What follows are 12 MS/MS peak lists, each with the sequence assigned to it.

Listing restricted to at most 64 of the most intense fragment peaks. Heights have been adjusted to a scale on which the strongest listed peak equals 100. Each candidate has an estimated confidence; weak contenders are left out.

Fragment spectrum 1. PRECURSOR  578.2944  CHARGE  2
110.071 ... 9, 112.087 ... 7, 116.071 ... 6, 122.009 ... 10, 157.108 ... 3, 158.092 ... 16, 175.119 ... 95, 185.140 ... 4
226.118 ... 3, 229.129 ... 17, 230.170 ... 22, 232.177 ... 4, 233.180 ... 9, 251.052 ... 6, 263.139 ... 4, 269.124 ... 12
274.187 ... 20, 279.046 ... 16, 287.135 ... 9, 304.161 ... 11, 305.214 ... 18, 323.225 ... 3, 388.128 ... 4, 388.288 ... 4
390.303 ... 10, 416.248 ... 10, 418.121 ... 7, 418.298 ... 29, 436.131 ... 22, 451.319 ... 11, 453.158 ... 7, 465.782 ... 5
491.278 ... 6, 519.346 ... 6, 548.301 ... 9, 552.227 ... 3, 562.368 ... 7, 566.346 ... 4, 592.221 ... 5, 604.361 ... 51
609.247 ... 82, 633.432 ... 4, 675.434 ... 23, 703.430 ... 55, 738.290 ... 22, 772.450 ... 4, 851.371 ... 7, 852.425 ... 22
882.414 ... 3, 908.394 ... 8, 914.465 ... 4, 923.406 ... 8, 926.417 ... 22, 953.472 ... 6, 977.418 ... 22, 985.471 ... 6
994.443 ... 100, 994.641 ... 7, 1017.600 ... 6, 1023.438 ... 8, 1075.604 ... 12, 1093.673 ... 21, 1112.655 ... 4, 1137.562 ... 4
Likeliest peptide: [+304.2071]-LEGVC[+45.9877]ER [good, 90%]
Fragment annotation: 175.119 = y(1)+ | 609.247 = y(5)+ | 703.430 = b(4)+ | 604.361 = b(3)+ | 418.298 = b(1)+ | 675.434 = a(4)+ | 852.425 = b(5)+ | 738.290 = y(6)+ | 436.131 = y(3)-NH3+ | 305.214 = whole tag | 279.046 = internal-C[+45.9877]E | 158.092 = y(1)-NH3+ | 304.161 = y(2)+ | 390.303 = a(1)+ | 287.135 = y(2)-NH3+ | 453.158 = y(3)+ | 112.087 = immonium R-NH3 | 251.052 = internal-C[+45.9877]E-CO | 519.346 = a(2)+ | 592.221 = y(5)-NH3+ | 552.227 = y(4)+ | 157.108 = y(1)-H2O+

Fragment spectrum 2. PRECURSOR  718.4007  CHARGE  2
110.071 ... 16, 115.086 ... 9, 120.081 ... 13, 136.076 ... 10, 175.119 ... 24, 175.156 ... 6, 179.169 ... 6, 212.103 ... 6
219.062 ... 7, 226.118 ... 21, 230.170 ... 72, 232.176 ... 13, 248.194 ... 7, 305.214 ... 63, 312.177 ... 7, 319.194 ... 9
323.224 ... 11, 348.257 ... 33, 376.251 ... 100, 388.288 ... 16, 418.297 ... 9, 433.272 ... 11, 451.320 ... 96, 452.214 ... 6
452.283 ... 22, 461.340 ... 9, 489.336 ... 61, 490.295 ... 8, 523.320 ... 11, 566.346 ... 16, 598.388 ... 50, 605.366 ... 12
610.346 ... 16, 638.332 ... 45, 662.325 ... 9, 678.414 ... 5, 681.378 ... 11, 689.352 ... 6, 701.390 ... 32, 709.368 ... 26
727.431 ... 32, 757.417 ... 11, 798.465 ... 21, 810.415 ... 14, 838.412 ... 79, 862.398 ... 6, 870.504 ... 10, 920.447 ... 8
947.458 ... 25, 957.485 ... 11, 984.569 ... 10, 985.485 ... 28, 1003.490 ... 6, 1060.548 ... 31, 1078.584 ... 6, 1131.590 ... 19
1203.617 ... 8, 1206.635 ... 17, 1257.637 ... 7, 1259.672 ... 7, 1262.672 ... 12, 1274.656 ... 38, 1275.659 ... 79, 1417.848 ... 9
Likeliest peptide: [+304.2071]-ALC[+45.9877]AEFK[+304.2071] [good, 90%]
Fragment annotation: 376.251 = b(1)+ | 451.320 = y(1)+ | 838.412 = b(5)+ | 305.214 = whole tag | 489.336 = b(2)+ | 598.388 = y(2)+ | 638.332 = b(3)+ | 348.257 = a(1)+ | 727.431 = y(3)+ | 1060.548 = y(6)+ | 985.485 = b(6)+ | 709.368 = b(4)+ | 947.458 = y(5)+ | 798.465 = y(4)+ | 810.415 = a(5)+ | 120.081 = immonium F | 957.485 = a(6)+ | 681.378 = a(4)+ | 461.340 = a(2)+

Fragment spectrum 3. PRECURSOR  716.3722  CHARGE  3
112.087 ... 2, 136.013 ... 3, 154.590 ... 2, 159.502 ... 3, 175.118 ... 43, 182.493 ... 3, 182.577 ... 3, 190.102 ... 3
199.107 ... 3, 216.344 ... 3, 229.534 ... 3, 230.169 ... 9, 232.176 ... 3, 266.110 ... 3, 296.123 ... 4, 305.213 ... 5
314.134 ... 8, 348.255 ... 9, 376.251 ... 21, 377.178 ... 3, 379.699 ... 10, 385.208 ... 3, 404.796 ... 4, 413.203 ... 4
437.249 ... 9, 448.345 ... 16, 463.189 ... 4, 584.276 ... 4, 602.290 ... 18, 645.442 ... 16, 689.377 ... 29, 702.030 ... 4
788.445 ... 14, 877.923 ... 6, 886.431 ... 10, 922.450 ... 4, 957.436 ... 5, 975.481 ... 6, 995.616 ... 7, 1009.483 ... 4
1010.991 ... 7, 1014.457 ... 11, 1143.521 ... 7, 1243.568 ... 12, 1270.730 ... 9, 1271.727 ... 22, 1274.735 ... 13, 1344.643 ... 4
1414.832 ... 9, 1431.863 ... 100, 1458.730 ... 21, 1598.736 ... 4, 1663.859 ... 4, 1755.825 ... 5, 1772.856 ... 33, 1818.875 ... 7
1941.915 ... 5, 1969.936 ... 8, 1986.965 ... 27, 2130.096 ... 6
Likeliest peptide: [+304.2071]-APTDVVTQGSERPQSDR [good, 90%]
PTMs: a TMTpro tag on the N-terminus | Calculated mass: 2146.0939 Da | Precursor mass error: +0.4 ppm | Intensity explained: 38% | Cleavages seen: 7 of 16 | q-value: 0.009
Fragment annotation: 175.118 = y(1)+ | 689.377 = b(4)+ | 1458.730 = y(13)+ | 376.251 = b(1)+ | 602.290 = y(5)+ | 788.445 = b(5)+ | 1243.568 = y(11)-NH3+ | 1014.457 = y(9)-NH3+ | 379.699 = y(6)++ | 886.431 = y(16)++ | 348.255 = a(1)+ | 314.134 = internal-PTD | 877.923 = y(16)-NH3++ | 305.213 = whole tag | 957.436 = y(8)-NH3+ | 296.123 = internal-PTD-H2O | 584.276 = y(5)-H2O+ | 413.203 = internal-PTDV | 377.178 = y(3)+ | 112.087 = immonium R-NH3

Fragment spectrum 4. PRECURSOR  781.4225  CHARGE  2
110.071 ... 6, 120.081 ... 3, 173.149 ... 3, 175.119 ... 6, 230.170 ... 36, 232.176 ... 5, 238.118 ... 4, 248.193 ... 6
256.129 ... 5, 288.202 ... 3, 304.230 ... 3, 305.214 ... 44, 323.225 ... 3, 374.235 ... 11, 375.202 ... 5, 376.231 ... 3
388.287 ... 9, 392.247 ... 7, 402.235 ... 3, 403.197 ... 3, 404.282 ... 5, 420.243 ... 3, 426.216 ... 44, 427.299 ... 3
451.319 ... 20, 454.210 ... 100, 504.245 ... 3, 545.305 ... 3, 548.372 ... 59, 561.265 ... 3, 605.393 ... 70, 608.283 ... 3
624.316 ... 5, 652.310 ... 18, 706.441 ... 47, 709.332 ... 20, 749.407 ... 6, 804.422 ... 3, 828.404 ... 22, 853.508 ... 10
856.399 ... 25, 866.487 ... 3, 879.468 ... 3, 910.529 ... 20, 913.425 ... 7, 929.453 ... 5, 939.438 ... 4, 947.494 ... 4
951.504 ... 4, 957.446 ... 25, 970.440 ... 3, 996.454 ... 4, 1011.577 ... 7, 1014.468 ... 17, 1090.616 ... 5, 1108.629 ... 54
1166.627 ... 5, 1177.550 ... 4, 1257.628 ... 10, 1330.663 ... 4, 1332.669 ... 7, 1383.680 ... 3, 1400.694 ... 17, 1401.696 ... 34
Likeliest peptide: [+304.2071]-C[+45.9877]PTGFTGPK[+304.2071] [good, 90%]
Fragment annotation: 454.210 = b(1)+ | 605.393 = y(3)+ | 548.372 = y(2)+ | 1108.629 = y(8)+ | 706.441 = y(4)+ | 426.216 = a(1)+ | 305.214 = whole tag | 856.399 = b(5)+ | 957.446 = b(6)+ | 828.404 = a(5)+ | 910.529 = y(6)+ | 451.319 = y(1)+ | 709.332 = b(4)+ | 652.310 = b(3)+ | 1014.468 = b(7)+ | 853.508 = y(5)+ | 1011.577 = y(7)+ | 624.316 = a(3)+ | 256.129 = internal-PTG | 1090.616 = y(8)-H2O+ | 929.453 = a(6)+ | 939.438 = b(6)-H2O+ | 996.454 = b(7)-H2O+ | 238.118 = internal-PTG-H2O | 403.197 = internal-PTGF | 504.245 = internal-PTGFT | 561.265 = internal-PTGFTG | 120.081 = immonium F

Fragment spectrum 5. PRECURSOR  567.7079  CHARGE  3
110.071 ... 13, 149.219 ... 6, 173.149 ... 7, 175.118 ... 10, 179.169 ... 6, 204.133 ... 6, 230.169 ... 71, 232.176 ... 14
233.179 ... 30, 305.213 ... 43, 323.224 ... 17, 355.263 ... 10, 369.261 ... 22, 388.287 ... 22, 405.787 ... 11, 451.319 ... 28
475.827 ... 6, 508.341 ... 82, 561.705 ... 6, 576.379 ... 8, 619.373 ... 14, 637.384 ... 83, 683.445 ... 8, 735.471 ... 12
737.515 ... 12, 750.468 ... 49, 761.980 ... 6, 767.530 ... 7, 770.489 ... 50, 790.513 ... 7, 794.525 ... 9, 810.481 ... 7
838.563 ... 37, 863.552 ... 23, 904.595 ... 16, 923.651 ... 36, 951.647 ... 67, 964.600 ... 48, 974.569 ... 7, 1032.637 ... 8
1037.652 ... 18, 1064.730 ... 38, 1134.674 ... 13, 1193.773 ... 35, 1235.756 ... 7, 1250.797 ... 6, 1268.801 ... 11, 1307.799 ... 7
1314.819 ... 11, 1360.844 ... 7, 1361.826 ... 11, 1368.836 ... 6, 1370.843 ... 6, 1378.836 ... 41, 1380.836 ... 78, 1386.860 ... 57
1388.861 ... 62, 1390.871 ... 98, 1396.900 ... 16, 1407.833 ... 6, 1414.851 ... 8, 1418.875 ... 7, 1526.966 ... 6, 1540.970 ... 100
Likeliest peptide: [+304.2071]-K[+304.2071]TLIEGK[+304.2071] [firm, 99%]
PTMs: a TMTpro tag on the N-terminus, a TMTpro tag on K1 and a TMTpro tag on K7 | Calculated mass: 1700.1018 Da | Precursor mass error: +0.0 ppm | Intensity explained: 40% | Cleavages seen: 6 of 6 | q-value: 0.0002
Fragment annotation: 637.384 = y(3)+ | 508.341 = y(2)+ | 951.647 = b(3)+ | 750.468 = y(4)+ | 964.600 = y(6)+ | 305.213 = whole tag | 1064.730 = b(4)+ | 838.563 = b(2)+ | 923.651 = a(3)+ | 1193.773 = b(5)+ | 451.319 = y(1)+ | 863.552 = y(5)+ | 369.261 = b(1)++ | 619.373 = y(3)-H2O+ | 737.515 = b(1)+ | 561.705 = parent-H2O+++ | 1250.797 = b(6)+

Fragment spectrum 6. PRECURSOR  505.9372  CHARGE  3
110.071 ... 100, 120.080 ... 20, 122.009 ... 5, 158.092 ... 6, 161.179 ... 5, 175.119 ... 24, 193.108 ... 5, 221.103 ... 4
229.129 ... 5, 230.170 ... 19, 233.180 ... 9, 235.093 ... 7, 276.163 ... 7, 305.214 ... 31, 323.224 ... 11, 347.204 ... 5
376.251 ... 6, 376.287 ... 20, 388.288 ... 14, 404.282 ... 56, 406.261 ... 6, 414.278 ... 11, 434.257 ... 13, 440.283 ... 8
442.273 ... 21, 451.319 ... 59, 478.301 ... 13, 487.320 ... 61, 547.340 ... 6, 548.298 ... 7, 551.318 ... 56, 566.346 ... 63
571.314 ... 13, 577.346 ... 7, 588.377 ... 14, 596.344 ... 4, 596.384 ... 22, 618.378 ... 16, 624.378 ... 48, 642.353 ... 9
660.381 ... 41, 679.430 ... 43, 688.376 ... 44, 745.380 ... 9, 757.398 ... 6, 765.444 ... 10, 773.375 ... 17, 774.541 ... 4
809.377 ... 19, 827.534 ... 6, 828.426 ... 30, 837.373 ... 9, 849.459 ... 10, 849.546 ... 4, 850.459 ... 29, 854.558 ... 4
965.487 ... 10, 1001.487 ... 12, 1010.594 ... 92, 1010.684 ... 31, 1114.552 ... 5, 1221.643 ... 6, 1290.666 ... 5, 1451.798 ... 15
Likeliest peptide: [+304.2071]-VM[+15.9949]HC[+45.9877]LDK[+304.2071] [good, 90%]
Fragment annotation: 110.071 = immonium H | 566.346 = y(2)+ | 487.320 = b(2)-CH4SO+ | 451.319 = y(1)+ | 404.282 = b(1)+ | 551.318 = b(2)+ | 624.378 = b(3)-CH4SO+ | 688.376 = b(3)+ | 679.430 = y(3)+ | 660.381 = a(3)+ | 305.214 = whole tag | 828.426 = y(4)+ | 376.287 = a(1)+ | 809.377 = a(4)+ | 773.375 = b(4)-CH4SO+ | 1001.487 = b(6)-CH4SO+ | 965.487 = y(5)+ | 837.373 = b(4)+

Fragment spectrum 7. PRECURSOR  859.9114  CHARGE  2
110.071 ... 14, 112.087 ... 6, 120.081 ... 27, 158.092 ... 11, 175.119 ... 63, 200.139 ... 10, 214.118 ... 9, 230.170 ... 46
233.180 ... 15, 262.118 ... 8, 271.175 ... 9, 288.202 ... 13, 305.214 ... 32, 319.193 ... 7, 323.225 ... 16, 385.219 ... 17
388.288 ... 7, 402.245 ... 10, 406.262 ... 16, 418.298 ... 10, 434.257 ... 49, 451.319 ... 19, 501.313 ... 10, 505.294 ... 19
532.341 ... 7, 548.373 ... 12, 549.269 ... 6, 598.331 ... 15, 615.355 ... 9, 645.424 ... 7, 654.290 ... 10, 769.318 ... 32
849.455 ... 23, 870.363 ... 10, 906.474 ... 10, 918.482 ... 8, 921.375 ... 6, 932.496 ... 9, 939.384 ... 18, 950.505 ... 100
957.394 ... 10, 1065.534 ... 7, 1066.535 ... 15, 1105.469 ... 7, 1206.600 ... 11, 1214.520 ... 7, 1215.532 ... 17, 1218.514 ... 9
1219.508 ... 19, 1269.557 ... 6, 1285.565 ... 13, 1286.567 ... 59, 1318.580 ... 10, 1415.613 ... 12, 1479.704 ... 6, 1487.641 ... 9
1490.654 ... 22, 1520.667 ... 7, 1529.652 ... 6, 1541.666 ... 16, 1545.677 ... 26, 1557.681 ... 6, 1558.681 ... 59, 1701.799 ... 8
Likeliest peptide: [+304.2071]-EAC[+45.9877]DTSFNVNLR [good, 90%]
Fragment annotation: 950.505 = y(8)+ | 175.119 = y(1)+ | 434.257 = b(1)+ | 769.318 = b(4)+ | 305.214 = whole tag | 120.081 = immonium F | 849.455 = y(7)+ | 505.294 = b(2)+ | 939.384 = b(6)-H2O+ | 385.219 = y(3)-NH3+ | 406.262 = a(1)+ | 598.331 = y(5)-NH3+ | 1285.565 = y(11)+ | 288.202 = y(2)+ | 158.092 = y(1)-NH3+ | 957.394 = b(6)+ | 654.290 = b(3)+ | 402.245 = y(3)+ | 870.363 = b(5)+ | 501.313 = y(4)+ | 1218.514 = b(8)+ | 615.355 = y(5)+ | 214.118 = internal-NV | 932.496 = y(8)-H2O+ | 271.175 = y(2)-NH3+ | 262.118 = internal-FN | 1214.520 = y(10)+ | 1065.534 = y(9)+ | 112.087 = immonium R-NH3

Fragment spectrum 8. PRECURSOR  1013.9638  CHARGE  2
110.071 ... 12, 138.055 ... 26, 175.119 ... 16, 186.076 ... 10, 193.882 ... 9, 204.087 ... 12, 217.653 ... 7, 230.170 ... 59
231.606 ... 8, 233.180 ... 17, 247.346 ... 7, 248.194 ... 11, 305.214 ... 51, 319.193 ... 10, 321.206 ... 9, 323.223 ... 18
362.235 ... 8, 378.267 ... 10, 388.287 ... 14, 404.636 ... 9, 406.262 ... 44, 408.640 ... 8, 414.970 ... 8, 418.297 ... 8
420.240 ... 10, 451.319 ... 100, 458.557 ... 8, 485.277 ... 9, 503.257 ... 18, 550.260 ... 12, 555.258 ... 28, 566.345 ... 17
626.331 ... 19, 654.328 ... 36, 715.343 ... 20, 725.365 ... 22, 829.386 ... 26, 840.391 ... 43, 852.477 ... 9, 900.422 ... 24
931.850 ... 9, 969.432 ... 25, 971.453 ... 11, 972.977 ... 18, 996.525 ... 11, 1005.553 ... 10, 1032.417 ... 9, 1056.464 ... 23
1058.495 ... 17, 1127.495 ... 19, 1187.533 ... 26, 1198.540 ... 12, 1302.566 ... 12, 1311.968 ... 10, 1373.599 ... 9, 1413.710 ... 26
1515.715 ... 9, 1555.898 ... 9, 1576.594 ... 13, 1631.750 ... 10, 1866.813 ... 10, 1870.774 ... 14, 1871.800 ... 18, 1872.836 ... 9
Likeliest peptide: [+304.2071]-TC[+45.9877]VADESAANC[+45.9877]DK[+304.2071] [good, 90%]
Fragment annotation: 451.319 = y(1)+ | 305.214 = whole tag | 406.262 = b(1)+ | 840.391 = b(5)+ | 654.328 = b(3)+ | 555.258 = b(2)+ | 829.386 = y(4)+ | 1187.533 = y(8)+ | 969.432 = b(6)+ | 900.422 = y(5)+ | 1056.464 = b(7)+ | 725.365 = b(4)+ | 715.343 = y(3)+ | 626.331 = a(3)+ | 1127.495 = b(8)+ | 1058.495 = y(7)+ | 566.345 = y(2)+ | 1576.594 = b(12)+ | 1198.540 = b(9)+ | 1302.566 = y(9)+ | 971.453 = y(6)+ | 378.267 = a(1)+ | 1373.599 = y(10)+

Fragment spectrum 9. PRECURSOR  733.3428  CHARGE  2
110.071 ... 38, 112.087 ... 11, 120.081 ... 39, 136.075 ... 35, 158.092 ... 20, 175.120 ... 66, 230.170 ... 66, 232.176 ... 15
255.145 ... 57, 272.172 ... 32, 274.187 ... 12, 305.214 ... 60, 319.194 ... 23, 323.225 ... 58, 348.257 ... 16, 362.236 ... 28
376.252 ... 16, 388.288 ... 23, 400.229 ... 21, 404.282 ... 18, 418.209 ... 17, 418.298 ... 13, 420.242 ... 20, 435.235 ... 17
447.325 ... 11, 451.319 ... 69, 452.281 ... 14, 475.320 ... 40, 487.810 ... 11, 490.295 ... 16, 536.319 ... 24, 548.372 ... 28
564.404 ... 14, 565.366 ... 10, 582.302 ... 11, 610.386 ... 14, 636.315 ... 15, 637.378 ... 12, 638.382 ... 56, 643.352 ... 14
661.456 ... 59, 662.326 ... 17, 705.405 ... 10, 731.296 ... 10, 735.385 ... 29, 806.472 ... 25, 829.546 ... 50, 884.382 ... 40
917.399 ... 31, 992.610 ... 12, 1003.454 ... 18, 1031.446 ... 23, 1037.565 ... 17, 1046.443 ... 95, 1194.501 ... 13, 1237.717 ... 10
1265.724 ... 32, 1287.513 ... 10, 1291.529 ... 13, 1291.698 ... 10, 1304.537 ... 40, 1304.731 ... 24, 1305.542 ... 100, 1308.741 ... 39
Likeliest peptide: [+304.2071]-DESVC[+45.9877]FYPR [good, 90%]
Fragment annotation: 1046.443 = y(8)+ | 175.120 = y(1)+ | 305.214 = whole tag | 255.145 = y(2)-NH3+ | 884.382 = b(5)+ | 120.081 = immonium F | 136.075 = immonium Y | 272.172 = y(2)+ | 917.399 = y(7)+ | 735.385 = b(4)+ | 1031.446 = b(6)+ | 420.242 = b(1)+ | 158.092 = y(1)-NH3+ | 1003.454 = a(6)+ | 418.209 = y(3)-NH3+ | 435.235 = y(3)+ | 636.315 = b(3)+ | 1194.501 = b(7)+ | 582.302 = y(4)+ | 112.087 = immonium R-NH3 | 731.296 = y(5)+

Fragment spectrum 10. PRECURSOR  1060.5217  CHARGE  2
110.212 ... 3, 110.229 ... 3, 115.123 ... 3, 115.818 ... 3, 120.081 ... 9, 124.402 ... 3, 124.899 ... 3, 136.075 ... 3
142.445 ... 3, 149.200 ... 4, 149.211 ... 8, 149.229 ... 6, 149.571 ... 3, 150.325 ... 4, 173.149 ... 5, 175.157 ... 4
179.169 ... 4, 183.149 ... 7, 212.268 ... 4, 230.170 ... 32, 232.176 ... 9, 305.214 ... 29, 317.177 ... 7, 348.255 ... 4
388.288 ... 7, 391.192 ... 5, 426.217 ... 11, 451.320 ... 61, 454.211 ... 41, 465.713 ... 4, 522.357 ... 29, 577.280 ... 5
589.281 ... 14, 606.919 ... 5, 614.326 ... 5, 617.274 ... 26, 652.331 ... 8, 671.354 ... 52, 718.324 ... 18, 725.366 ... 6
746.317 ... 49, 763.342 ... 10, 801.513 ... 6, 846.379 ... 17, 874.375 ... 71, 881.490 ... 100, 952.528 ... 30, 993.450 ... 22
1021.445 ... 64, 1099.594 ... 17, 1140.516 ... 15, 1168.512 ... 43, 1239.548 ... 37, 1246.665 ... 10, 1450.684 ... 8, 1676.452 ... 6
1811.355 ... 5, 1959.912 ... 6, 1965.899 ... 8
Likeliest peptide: [+304.2071]-C[+45.9877]YEQFFAPIC[+45.9877]AK[+304.2071] [good, 90%]
Fragment annotation: 881.490 = y(5)+ | 874.375 = b(4)+ | 1021.445 = b(5)+ | 451.320 = y(1)+ | 671.354 = y(3)+ | 746.317 = b(3)+ | 1168.512 = b(6)+ | 454.211 = b(1)+ | 1239.548 = b(7)+ | 952.528 = y(6)+ | 522.357 = y(2)+ | 305.214 = whole tag | 617.274 = b(2)+ | 993.450 = a(5)+ | 718.324 = a(3)+ | 846.379 = a(4)+ | 1099.594 = y(7)+ | 1140.516 = a(6)+ | 589.281 = a(2)+ | 426.217 = a(1)+ | 1246.665 = y(8)+ | 120.081 = immonium F | 136.075 = immonium Y

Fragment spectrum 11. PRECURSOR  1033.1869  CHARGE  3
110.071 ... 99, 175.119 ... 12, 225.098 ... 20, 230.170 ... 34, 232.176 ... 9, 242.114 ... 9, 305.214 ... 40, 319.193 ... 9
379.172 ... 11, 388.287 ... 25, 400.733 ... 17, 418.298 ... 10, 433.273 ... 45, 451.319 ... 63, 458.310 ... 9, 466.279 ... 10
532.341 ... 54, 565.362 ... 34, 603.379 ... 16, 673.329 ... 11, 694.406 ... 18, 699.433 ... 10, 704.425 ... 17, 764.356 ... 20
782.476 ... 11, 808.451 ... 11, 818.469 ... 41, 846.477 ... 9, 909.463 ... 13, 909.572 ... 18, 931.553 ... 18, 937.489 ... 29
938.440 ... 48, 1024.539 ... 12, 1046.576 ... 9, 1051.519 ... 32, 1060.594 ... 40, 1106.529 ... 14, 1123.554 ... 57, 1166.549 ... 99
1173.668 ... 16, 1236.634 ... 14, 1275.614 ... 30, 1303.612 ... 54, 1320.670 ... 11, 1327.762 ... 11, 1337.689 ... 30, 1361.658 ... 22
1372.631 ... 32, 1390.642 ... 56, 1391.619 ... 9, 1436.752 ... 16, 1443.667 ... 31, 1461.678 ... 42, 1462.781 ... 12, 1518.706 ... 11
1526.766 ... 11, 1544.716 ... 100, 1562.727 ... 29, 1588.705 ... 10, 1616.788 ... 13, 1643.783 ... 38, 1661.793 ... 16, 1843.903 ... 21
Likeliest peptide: [+304.2071]-QVC[+45.9877]QELDHSATVVTIADENENK[+304.2071] [good, 90%]
Fragment annotation: 1544.716 = b(11)-H2O+ | 110.071 = immonium H | 1166.549 = b(7)+ | 451.319 = y(1)+ | 1123.554 = y(7)+ | 1390.642 = b(9)+ | 532.341 = b(2)+ | 1303.612 = b(8)+ | 938.440 = b(5)+ | 433.273 = b(1)+ | 1461.678 = b(10)+ | 305.214 = whole tag | 1643.783 = b(12)-H2O+ | 565.362 = y(2)+ | 1372.631 = b(9)-H2O+ | 1051.519 = b(6)+ | 1443.667 = b(10)-H2O+ | 1337.689 = y(9)+ | 1275.614 = a(8)+ | 1562.727 = b(11)+ | 937.489 = y(5)+ | 1843.903 = b(14)-H2O+ | 225.098 = internal-HS | 694.406 = y(3)+ | 1661.793 = b(12)+ | 1436.752 = y(10)+ | 1106.529 = y(7)-NH3+ | 1236.634 = y(8)+ | 1320.670 = y(9)-NH3+ | 808.451 = y(4)+

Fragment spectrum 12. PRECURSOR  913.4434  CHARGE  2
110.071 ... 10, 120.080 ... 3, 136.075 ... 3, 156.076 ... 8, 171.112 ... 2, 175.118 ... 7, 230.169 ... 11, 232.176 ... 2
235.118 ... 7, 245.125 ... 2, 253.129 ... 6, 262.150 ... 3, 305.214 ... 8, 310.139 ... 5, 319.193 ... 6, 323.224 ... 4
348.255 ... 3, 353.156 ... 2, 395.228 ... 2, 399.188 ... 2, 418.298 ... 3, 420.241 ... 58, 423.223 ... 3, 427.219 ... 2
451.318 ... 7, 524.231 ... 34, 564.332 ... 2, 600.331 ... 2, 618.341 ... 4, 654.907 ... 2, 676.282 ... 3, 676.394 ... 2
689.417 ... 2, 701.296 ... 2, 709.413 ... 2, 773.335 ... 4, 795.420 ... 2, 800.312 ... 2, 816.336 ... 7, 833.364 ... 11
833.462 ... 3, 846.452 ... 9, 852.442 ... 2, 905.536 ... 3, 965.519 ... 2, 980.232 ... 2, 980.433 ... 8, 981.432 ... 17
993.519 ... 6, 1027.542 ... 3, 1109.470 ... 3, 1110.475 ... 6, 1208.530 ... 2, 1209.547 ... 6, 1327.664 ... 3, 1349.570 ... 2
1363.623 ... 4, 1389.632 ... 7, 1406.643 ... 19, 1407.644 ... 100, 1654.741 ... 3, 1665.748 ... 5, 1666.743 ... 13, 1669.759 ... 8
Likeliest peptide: [+304.2071]-DPTVEFPPDLC[+45.9877]SR [good, 90%]
Fragment annotation: 420.241 = b(1)+ | 524.231 = y(4)+ | 1406.643 = y(12)+ | 833.364 = y(7)+ | 846.452 = b(5)+ | 305.214 = whole tag | 980.433 = y(8)+ | 175.118 = y(1)+ | 816.336 = y(7)-NH3+ | 993.519 = b(6)+ | 310.139 = internal-PPD | 618.341 = b(3)+ | 423.223 = internal-PPDL | 120.080 = immonium F | 262.150 = y(2)+ | 1109.470 = y(9)+ | 965.519 = a(6)+ | 600.331 = b(3)-H2O+ | 427.219 = internal-PTVE | 245.125 = y(2)-NH3+

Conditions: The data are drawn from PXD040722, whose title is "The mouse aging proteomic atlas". The sample is from Mus musculus. The protease here was trypsin. The spectra were recorded on Orbitrap Fusion Lumos.